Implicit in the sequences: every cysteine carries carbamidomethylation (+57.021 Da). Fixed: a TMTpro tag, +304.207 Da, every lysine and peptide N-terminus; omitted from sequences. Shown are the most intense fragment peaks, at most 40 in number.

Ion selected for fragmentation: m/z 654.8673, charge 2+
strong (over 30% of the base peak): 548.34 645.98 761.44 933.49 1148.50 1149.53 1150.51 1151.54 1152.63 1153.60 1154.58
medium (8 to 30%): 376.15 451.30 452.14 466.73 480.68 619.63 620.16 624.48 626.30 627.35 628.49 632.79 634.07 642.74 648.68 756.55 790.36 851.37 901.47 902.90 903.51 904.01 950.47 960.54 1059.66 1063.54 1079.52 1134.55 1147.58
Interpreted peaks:
- 376.15: b1
- 548.34: b3
- 645.98: prec-H2O++
- 761.44: y7
- 851.37: b6
- 933.49: y9
- 950.47: b7
- 1063.54: b8
- 1134.55: b9
Call: AGDMATVLAR
Chance of being right: 0.99
Mods: only the fixed ones
Measured neutral mass: 1307.720 Da

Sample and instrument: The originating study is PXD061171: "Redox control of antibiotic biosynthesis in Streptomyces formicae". The sample is from Streptomyces formicae. The digesting enzyme was trypsin. Fragmentation was carried out by CID, with Orbitrap Eclipse as the instrument. Fragments were measured at unit resolution, so match them within 0.5 m/z.